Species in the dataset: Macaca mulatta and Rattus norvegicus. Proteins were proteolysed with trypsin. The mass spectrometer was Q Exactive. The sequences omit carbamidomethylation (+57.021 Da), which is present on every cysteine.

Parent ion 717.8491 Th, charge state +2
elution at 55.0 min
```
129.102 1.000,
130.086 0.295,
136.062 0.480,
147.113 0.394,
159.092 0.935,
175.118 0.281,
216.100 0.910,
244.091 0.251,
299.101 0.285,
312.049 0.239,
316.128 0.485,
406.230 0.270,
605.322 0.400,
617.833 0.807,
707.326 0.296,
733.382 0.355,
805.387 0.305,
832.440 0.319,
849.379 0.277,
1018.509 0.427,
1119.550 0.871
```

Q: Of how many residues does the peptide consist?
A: 13 residues long.

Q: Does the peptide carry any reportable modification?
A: Modifications to report: none.

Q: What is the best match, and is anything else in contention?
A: WETGEVQAQSATK
Confidence in the match: 99%

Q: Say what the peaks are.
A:
129.102,y1-H2O
130.086,y1-NH3
147.113,y1
159.092,immonium W
316.128,b2
406.230,y4
605.322,y6
733.382,y7
832.440,y8
1018.509,y10
1119.550,y11

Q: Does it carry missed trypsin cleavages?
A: None present.

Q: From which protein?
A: Lymphocyte specific protein 1 (LSP1, F7EH63, Macaca mulatta), residues 269 to 281 (shared; other genes: 1).

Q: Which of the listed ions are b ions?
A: b2.